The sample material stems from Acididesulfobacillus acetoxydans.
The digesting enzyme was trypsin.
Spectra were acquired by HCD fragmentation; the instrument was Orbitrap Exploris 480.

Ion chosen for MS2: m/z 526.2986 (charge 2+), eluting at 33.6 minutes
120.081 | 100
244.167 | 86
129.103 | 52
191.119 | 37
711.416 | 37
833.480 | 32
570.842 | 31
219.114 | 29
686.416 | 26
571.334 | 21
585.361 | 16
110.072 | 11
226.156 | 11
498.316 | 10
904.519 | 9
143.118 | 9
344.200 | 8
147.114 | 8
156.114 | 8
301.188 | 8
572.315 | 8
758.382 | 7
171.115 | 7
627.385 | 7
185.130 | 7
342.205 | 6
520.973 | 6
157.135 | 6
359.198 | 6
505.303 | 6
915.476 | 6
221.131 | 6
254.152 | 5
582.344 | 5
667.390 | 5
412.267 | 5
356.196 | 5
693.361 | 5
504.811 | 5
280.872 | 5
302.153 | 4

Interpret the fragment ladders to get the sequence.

The precursor sits at m/z 526.2986 with charge 2+, so the neutral mass is 1050.583 Da.

y series (read from the C-terminus; start 19.018, water plus a proton):
y1 147.114: +128.096 = K
y2 244.167: +97.053 = P
y3 359.198: +115.031 = D
y5 585.361: +226.163 = possibly L/I + L/I
y6 686.416: +101.055 = T
y7 833.480: +147.064 = F
y8 904.519: +71.039 = A
Gap from the last y ion to MH+: 147.07 = F

These singly charged ions give only part of the sequence: FAFT<226.163>DPK.

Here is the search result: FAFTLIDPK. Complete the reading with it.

226.163 = LI (calculated 226.168)
Whole peptide: calculated 1050.575 Da, measured 1050.583.

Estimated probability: 99%
Explained peaks:
120.081 imm. F
129.103 y1-H2O
147.114 y1
191.119 a2
219.114 b2
226.156 y2-H2O
244.167 y2
342.205 int. LID
359.198 y3
585.361 y5
686.416 y6
833.480 y7
904.519 y8